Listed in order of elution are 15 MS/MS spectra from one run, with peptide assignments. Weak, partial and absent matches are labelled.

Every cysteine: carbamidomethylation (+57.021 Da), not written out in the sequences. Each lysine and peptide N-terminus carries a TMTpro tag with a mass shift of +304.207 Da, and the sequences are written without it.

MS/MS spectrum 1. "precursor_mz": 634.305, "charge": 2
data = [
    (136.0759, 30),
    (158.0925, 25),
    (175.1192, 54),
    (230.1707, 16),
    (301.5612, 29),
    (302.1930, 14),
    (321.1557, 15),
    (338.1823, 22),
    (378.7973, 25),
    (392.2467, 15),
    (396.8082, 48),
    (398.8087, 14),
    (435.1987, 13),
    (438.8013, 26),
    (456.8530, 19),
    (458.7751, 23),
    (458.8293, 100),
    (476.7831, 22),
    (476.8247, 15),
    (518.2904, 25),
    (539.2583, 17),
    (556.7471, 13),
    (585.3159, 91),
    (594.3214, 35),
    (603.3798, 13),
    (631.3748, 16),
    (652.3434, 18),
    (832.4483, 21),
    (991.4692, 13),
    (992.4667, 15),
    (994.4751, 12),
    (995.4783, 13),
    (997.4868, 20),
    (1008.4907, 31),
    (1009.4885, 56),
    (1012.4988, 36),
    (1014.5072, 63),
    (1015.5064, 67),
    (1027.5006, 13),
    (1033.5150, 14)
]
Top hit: SGS[Phospho]ISNYR
Est. probability: 0.95
Also possible: none in contention
Peak annotations:
136.0759	imm Y
158.0925	y(1)-NH3
175.1192	y(1)
321.1557	y(2)-NH3
338.1823	y(2)
392.2467	b(1)
435.1987	y(3)-NH3
518.2904	b(3)-H3PO4
539.2583	y(4)
585.3159	precursor-H3PO4²⁺
631.3748	b(4)-H3PO4
652.3434	y(5)
832.4483	b(6)-H3PO4

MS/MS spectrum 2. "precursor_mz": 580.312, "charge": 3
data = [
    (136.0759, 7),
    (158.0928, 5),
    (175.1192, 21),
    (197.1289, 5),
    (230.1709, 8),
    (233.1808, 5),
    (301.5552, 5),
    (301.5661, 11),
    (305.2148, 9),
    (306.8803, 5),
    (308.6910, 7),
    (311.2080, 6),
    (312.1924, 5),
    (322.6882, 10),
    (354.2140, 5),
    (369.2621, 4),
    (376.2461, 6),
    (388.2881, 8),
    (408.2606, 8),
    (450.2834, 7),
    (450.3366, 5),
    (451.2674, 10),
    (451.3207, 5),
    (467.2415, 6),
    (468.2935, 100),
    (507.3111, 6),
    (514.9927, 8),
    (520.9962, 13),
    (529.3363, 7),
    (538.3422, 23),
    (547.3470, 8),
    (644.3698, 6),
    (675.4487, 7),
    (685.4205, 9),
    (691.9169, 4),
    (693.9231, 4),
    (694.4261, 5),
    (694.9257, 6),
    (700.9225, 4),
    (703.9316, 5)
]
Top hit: KVSS[Phospho]T[Phospho]PPVR
Est. probability: 0.40
Also possible: KVS[Phospho]ST[Phospho]PPVR 0.35; KVS[Phospho]S[Phospho]TPPVR 0.10
Localization is not certain.
Peak annotations (top candidate):
158.0928	y(1)-NH3
175.1192	y(1)
305.2148	tag ion
354.2140	y(3)-NH3
369.2621	b(1)²⁺
450.2834	y(4)-H2O
451.2674	y(4)-NH3
468.2935	y(4)

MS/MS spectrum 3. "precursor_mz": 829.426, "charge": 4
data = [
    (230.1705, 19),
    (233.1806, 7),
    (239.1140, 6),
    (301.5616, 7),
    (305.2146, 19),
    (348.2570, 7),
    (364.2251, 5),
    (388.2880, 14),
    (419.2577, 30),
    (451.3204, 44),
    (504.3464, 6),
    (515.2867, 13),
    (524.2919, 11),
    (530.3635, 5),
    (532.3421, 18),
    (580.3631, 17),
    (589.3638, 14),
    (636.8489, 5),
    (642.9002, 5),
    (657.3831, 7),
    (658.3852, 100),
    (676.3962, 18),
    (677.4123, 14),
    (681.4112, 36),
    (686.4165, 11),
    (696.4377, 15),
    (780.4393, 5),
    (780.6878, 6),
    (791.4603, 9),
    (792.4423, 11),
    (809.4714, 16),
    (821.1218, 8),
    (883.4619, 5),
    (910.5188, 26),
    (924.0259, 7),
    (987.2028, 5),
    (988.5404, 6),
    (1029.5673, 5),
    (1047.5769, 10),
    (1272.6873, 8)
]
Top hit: NLGSPPKS[Phospho]PTHAS[Phospho]PQHTQTEK
Est. probability: 0.55
Also possible: NLGS[Phospho]PPKSPTHAS[Phospho]PQHTQTEK 0.20; NLGS[Phospho]PPKS[Phospho]PTHASPQHTQTEK 0.15; NLGSPPKS[Phospho]PT[Phospho]HASPQHTQTEK 0.05
Localization is not certain.
Peak annotations (top candidate):
239.1140	int TH
305.2146	tag ion
419.2577	b(1)
451.3204	y(1)
504.3464	a(2)
515.2867	y(6)-H2O²⁺
524.2919	y(6)²⁺
530.3635	int PK
532.3421	b(2)
580.3631	y(2)
589.3638	b(3)
636.8489	y(8)²⁺
642.9002	b(7)-H2O²⁺
658.3852	b(4)-H2O
676.3962	b(4)
681.4112	y(3)
686.4165	b(8)-H3PO4²⁺
791.4603	y(4)-H2O
792.4423	y(4)-NH3
809.4714	y(4)
910.5188	y(5)
1029.5673	y(6)-H2O
1047.5769	y(6)
1272.6873	y(8)

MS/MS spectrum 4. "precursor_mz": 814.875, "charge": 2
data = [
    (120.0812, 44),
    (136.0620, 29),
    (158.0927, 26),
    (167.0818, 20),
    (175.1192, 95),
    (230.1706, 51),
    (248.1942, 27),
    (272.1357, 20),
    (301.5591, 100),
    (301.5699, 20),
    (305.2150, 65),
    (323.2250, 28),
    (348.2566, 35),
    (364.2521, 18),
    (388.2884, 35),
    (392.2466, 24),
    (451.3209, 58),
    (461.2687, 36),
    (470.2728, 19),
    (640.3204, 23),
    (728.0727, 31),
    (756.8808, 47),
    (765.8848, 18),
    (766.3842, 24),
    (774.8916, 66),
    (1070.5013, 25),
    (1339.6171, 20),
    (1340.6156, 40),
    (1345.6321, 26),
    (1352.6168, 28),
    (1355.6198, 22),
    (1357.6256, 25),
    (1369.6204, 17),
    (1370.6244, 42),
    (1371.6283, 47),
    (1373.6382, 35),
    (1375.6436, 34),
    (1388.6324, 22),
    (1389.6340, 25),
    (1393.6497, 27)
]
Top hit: SS[Phospho]SSQQGFFNR
Est. probability: 0.85
Also possible: none in contention
Peak annotations:
120.0812	imm F
158.0927	y(1)-NH3
175.1192	y(1)
272.1357	y(2)-NH3
305.2150	tag ion
364.2521	a(1)
392.2466	b(1)
461.2687	b(2)-H3PO4
640.3204	y(5)
765.8848	precursor-H3PO4²⁺
766.3842	precursor-H3PO4²⁺+i
1070.5013	y(9)

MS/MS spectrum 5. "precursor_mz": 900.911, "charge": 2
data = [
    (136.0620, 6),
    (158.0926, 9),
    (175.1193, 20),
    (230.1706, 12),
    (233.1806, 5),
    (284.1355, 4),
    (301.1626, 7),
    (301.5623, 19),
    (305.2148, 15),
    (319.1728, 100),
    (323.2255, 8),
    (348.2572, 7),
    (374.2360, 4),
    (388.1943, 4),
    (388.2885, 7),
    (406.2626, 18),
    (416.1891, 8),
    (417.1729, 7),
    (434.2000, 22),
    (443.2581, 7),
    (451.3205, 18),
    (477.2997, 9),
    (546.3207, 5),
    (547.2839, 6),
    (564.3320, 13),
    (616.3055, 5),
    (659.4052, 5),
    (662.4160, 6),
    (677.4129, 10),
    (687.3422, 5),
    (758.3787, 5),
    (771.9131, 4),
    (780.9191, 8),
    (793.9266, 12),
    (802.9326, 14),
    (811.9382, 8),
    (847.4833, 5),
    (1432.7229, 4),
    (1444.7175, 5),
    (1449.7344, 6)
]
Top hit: TASLTS[Phospho]AAS[Phospho]IDGSR
Est. probability: 0.70
Also possible: TASLT[Phospho]SAAS[Phospho]IDGSR 0.25
Localization is not certain.
Peak annotations (top candidate):
158.0926	y(1)-NH3
175.1193	y(1)
301.1626	y(3)-H2O
305.2148	tag ion
319.1728	y(3)
406.2626	b(1)
416.1891	y(4)-H2O
417.1729	y(4)-NH3
434.2000	y(4)
477.2997	b(2)
546.3207	b(3)-H2O
547.2839	y(5)
564.3320	b(3)
616.3055	y(6)-H3PO4
659.4052	b(4)-H2O
677.4129	b(4)
687.3422	y(7)-H3PO4
758.3787	y(8)-H3PO4
847.4833	b(6)-H3PO4

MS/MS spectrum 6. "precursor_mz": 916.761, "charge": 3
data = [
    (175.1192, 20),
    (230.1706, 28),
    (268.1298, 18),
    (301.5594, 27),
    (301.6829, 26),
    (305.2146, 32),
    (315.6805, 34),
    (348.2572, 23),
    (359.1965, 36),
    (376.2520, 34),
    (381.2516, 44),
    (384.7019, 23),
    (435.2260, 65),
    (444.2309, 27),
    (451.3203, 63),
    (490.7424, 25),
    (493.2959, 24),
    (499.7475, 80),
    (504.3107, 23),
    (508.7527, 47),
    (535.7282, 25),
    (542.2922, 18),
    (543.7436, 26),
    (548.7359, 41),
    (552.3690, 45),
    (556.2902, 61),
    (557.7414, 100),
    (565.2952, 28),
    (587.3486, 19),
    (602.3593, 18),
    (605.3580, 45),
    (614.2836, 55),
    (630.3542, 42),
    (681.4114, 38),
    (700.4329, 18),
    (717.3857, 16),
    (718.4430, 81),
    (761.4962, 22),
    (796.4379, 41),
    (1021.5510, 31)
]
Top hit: STHSST[Phospho]ELLASMGS[Phospho]VDETK
Est. probability: 0.45
Also possible: STHSS[Phospho]TELLASMGS[Phospho]VDETK 0.35; STHSST[Phospho]ELLAS[Phospho]MGSVDETK 0.10; STHSS[Phospho]TELLAS[Phospho]MGSVDETK 0.10
Localization is not certain.
Peak annotations (top candidate):
305.2146	tag ion
315.6805	b(3)²⁺
359.1965	b(4)²⁺
444.2309	b(6)-H3PO4²⁺
451.3203	y(1)
493.2959	b(2)
508.7527	b(7)-H3PO4²⁺
548.7359	b(7)-H2O²⁺
552.3690	y(2)
557.7414	b(7)²⁺
565.2952	b(8)-H3PO4²⁺
602.3593	a(3)
614.2836	b(8)²⁺
630.3542	b(3)
681.4114	y(3)
717.3857	b(4)
796.4379	y(4)
1021.5510	y(7)-H3PO4

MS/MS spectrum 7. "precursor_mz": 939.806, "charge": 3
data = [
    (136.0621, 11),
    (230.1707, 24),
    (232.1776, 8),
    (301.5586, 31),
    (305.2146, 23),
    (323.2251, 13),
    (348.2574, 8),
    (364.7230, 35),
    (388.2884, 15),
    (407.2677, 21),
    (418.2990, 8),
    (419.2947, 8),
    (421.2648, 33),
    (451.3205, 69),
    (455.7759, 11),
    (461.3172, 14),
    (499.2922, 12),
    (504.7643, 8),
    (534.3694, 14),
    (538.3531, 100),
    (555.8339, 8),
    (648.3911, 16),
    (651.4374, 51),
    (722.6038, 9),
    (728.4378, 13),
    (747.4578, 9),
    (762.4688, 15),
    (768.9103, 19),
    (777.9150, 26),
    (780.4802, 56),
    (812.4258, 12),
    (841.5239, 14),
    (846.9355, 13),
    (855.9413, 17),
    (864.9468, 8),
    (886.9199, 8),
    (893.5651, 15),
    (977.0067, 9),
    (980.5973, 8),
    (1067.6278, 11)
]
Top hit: RTPS[Phospho]LS[Phospho]SLNSQDSSIEISK
Est. probability: 0.70
Also possible: RT[Phospho]PSLS[Phospho]SLNSQDSSIEISK 0.15; RTPS[Phospho]LSSLNS[Phospho]QDSSIEISK 0.05
Localization is not certain.
Peak annotations (top candidate):
305.2146	tag ion
364.7230	b(4)-H3PO4²⁺
421.2648	b(5)-H3PO4²⁺
451.3205	y(1)
461.3172	b(1)
504.7643	b(6)-H3PO4²⁺
534.3694	a(2)
538.3531	y(2)
651.4374	y(3)
728.4378	b(4)-H3PO4
762.4688	y(4)-H2O
780.4802	y(4)
841.5239	b(5)-H3PO4
893.5651	y(5)
980.5973	y(6)
1067.6278	y(7)

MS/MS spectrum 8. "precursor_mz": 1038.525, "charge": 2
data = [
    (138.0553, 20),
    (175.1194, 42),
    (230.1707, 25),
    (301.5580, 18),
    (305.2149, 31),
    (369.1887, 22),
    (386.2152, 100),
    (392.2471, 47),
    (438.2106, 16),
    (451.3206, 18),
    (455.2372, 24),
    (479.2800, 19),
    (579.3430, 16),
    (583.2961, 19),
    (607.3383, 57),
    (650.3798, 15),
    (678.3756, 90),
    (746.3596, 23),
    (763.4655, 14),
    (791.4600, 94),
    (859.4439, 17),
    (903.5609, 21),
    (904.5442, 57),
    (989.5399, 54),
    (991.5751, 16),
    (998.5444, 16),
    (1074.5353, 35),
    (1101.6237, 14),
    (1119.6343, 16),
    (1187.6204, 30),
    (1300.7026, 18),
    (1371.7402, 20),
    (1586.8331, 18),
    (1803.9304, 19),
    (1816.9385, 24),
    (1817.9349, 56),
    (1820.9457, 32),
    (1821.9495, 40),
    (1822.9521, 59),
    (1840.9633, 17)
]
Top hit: SSQALLSQLYQS[Phospho]PNR
Est. probability: 0.99
Also possible: none in contention
Peak annotations:
175.1194	y(1)
305.2149	tag ion
369.1887	y(3)-NH3
386.2152	y(3)
392.2471	b(1)
455.2372	y(4)-H3PO4
479.2800	b(2)
579.3430	a(3)
583.2961	y(5)-H3PO4
607.3383	b(3)
650.3798	a(4)
678.3756	b(4)
746.3596	y(6)-H3PO4
763.4655	a(5)
791.4600	b(5)
859.4439	y(7)-H3PO4
904.5442	b(6)
989.5399	precursor-H3PO4²⁺
991.5751	b(7)
1074.5353	y(9)-H3PO4
1101.6237	b(8)-H2O
1119.6343	b(8)
1187.6204	y(10)-H3PO4
1300.7026	y(11)-H3PO4
1371.7402	y(12)-H3PO4
1586.8331	y(14)-H3PO4

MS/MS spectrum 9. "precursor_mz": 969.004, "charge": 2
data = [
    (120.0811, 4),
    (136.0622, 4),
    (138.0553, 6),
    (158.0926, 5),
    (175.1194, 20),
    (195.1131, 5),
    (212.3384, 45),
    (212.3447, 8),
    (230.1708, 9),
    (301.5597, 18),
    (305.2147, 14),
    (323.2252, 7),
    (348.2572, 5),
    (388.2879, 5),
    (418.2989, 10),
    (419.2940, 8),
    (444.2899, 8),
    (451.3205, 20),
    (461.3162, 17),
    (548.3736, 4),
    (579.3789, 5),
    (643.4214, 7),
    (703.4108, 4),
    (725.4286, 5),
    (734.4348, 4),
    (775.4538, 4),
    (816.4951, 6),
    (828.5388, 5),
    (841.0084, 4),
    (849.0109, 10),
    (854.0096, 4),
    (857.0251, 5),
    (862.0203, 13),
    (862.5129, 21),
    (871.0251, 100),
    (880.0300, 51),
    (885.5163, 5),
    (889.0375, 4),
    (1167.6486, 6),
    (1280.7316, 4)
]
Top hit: RLS[Phospho]NVS[Phospho]LTGLGTVR
Est. probability: 0.90
Also possible: none in contention
Peak annotations:
158.0926	y(1)-NH3
175.1194	y(1)
305.2147	tag ion
461.3162	b(1)
643.4214	b(3)-H3PO4
703.4108	y(7)
816.4951	y(8)
885.5163	y(9)-H3PO4

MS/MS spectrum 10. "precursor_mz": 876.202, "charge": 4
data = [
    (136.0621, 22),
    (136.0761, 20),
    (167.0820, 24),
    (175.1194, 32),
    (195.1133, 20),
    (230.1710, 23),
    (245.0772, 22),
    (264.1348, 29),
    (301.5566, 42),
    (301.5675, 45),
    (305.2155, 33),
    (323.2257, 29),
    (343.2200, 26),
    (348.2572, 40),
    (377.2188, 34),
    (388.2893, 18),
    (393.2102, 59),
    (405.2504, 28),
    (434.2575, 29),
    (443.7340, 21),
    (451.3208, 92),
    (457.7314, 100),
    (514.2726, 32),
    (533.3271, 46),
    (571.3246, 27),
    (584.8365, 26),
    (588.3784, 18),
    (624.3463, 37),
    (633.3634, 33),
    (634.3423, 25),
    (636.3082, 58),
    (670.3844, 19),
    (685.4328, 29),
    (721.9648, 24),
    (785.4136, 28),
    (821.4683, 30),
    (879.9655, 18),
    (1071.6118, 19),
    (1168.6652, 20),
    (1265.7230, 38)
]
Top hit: EVHDELEDLPSPPPPLS[Phospho]PPPTTSPHK
Est. probability: 0.85
Also possible: EVHDELEDLPS[Phospho]PPPPLSPPPTTSPHK 0.10
Localization is not certain.
Peak annotations (top candidate):
195.1133	int PP
245.0772	int DE
305.2155	tag ion
343.2200	y(3)²⁺
393.2102	b(4)²⁺
405.2504	int PPPL
434.2575	b(1)
451.3208	y(1)
457.7314	b(5)²⁺
514.2726	b(6)²⁺
533.3271	b(2)
584.8365	y(8)²⁺
588.3784	y(2)
633.3634	y(9)²⁺
636.3082	b(8)²⁺
670.3844	b(3)
685.4328	y(3)
785.4136	b(4)
821.4683	y(13)-H3PO4²⁺
1071.6118	y(7)
1168.6652	y(8)
1265.7230	y(9)

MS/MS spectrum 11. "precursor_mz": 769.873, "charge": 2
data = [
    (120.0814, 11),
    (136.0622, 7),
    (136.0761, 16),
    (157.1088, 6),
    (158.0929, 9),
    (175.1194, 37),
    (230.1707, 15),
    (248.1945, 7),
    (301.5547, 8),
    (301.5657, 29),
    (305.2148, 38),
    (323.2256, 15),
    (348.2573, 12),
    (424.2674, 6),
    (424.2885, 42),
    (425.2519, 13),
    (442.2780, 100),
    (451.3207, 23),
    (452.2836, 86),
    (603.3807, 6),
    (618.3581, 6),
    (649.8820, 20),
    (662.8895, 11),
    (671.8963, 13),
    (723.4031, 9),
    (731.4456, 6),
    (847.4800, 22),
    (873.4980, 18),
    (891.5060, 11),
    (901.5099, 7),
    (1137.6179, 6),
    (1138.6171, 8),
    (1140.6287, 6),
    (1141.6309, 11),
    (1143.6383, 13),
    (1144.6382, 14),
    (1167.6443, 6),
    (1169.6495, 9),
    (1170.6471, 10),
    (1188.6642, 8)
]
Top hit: FPS[Phospho]LTS[Phospho]PGLR
Est. probability: 0.90
Also possible: FPS[Phospho]LT[Phospho]SPGLR 0.05
Localization is not certain.
Peak annotations (top candidate):
120.0814	imm F
157.1088	y(1)-H2O
158.0929	y(1)-NH3
175.1194	y(1)
305.2148	tag ion
424.2674	y(4)-H2O
424.2885	a(1)
425.2519	y(4)-NH3
442.2780	y(4)
452.2836	b(1)
618.3581	b(3)-H3PO4
731.4456	b(4)-H3PO4

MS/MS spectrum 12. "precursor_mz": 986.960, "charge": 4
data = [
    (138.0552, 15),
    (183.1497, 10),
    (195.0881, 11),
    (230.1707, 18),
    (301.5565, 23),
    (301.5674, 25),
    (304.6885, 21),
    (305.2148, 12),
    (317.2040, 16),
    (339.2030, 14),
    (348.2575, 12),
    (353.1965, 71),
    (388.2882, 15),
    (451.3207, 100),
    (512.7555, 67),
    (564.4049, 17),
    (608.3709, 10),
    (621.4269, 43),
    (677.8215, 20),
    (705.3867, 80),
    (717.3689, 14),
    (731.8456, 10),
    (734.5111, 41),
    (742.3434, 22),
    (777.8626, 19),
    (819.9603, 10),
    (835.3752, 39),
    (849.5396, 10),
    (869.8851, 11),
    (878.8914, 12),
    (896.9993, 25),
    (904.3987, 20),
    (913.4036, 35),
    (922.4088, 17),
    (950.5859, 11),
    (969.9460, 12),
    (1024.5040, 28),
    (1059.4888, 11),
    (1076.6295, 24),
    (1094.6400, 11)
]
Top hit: REDGFDFS[Phospho]NEADSSIPGS[Phospho]PIQHGSTDLGIK
Est. probability: 0.70
Also possible: REDGFDFS[Phospho]NEADSSIPGSPIQHGS[Phospho]TDLGIK 0.25
Localization is not certain.
Peak annotations (top candidate):
195.0881	int HG
305.2148	tag ion
339.2030	int PIQ
353.1965	b(3)²⁺
451.3207	y(1)
512.7555	b(6)²⁺
564.4049	y(2)
621.4269	y(3)
677.8215	b(9)-H3PO4²⁺
705.3867	b(3)
734.5111	y(4)
742.3434	b(10)-H3PO4²⁺
777.8626	b(11)-H3PO4²⁺
819.9603	y(13)-H3PO4²⁺
835.3752	b(12)-H3PO4²⁺
849.5396	y(5)
878.8914	b(13)-H3PO4²⁺
896.9993	y(15)-H3PO4²⁺
922.4088	b(14)-H3PO4²⁺
950.5859	y(6)
1024.5040	b(6)
1076.6295	y(8)-H2O
1094.6400	y(8)

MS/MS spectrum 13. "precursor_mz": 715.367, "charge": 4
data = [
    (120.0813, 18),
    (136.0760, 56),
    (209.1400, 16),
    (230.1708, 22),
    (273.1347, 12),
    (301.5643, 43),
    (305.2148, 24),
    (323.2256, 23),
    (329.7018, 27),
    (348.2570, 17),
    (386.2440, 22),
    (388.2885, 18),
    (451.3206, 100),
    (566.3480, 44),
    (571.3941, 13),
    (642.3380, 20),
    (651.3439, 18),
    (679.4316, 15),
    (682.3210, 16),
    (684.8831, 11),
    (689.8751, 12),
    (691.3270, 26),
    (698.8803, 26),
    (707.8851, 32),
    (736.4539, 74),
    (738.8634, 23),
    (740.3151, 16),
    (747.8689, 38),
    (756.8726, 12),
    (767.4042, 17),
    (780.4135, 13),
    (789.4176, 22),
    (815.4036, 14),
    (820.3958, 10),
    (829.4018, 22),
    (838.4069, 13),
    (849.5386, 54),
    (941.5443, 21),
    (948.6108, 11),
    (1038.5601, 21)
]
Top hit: QRS[Phospho]LSTSGES[Phospho]LYHVLGLDK
Est. probability: 0.30
Also possible: QRS[Phospho]LSTS[Phospho]GESLYHVLGLDK 0.25; QRS[Phospho]LS[Phospho]TSGESLYHVLGLDK 0.20; QRS[Phospho]LST[Phospho]SGESLYHVLGLDK 0.15
Localization is not certain.
Peak annotations (top candidate):
136.0760	imm Y
305.2148	tag ion
329.7018	b(3)-H3PO4²⁺
386.2440	b(4)-H3PO4²⁺
451.3206	y(1)
566.3480	y(2)
679.4316	y(3)
736.4539	y(4)
740.3151	b(10)-H2O²⁺
756.8726	b(11)-H3PO4²⁺
838.4069	b(12)-H3PO4²⁺
849.5386	y(5)
948.6108	y(6)

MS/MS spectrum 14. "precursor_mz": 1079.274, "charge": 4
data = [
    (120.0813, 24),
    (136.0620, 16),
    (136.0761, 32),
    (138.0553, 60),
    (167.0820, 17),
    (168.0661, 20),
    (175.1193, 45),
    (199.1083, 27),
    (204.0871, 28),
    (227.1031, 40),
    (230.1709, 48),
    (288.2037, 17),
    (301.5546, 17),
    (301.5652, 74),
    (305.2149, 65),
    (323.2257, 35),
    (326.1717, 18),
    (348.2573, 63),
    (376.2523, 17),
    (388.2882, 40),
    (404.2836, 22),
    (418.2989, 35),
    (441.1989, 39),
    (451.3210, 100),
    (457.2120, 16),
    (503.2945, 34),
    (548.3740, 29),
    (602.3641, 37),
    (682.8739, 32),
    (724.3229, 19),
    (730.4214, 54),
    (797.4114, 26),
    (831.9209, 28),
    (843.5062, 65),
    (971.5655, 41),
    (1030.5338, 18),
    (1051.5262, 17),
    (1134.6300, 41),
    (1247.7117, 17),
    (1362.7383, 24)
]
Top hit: RKGS[Phospho]DDDGGDS[Phospho]PVQDIDTPEVDLYQLQVNTLR
Est. probability: 0.70
Also possible: RKGS[Phospho]DDDGGDSPVQDIDT[Phospho]PEVDLYQLQVNTLR 0.15
Localization is not certain.
Peak annotations (top candidate):
136.0761	imm Y
175.1193	y(1)
288.2037	y(2)
305.2149	tag ion
326.1717	int PEV
441.1989	int PEVD
503.2945	y(4)
602.3641	y(5)
682.8739	b(7)-H3PO4²⁺
730.4214	y(6)
797.4114	b(10)-H3PO4²⁺
843.5062	y(7)
971.5655	y(8)
1134.6300	y(9)
1247.7117	y(10)
1362.7383	y(11)

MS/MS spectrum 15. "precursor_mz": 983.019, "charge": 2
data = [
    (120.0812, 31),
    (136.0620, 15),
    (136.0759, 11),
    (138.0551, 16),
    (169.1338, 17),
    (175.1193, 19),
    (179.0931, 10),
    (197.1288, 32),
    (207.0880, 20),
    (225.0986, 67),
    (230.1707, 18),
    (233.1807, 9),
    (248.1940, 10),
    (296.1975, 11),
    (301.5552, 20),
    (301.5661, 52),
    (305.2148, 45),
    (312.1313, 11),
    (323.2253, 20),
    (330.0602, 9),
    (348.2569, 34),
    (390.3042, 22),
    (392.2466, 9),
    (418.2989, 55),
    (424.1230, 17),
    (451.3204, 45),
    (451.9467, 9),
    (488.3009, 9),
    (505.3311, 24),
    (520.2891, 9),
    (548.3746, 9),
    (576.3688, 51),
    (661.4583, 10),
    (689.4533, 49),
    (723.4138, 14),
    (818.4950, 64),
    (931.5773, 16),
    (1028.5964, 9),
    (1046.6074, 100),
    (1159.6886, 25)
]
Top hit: LSAIEIDIPVVSHS[Phospho]T
Est. probability: 0.80
Also possible: LSAIEIDIPVVS[Phospho]HST 0.20
Localization is not certain.
Peak annotations (top candidate):
169.1338	int PV-CO
197.1288	int PV
207.0880	int SH-H2O
225.0986	int SH
296.1975	int PVV
305.2148	tag ion
390.3042	a(1)
418.2989	b(1)
424.1230	y(3)
505.3311	b(2)
520.2891	int PVVSH
548.3746	a(3)
576.3688	b(3)
661.4583	a(4)
689.4533	b(4)
818.4950	b(5)
931.5773	b(6)
1028.5964	b(7)-H2O
1046.6074	b(7)
1159.6886	b(8)

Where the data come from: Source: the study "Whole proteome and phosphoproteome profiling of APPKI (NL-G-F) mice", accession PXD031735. The origin of the sample is Mus musculus. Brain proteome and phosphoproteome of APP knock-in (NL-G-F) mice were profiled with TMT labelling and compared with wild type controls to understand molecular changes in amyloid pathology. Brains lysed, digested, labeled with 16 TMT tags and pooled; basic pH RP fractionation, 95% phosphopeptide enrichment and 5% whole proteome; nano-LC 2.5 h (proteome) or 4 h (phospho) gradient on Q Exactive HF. Conditions of this sample: material: brain. Proteins were proteolysed with trypsin. Spectra were acquired by HCD fragmentation; the instrument was Q Exactive HF.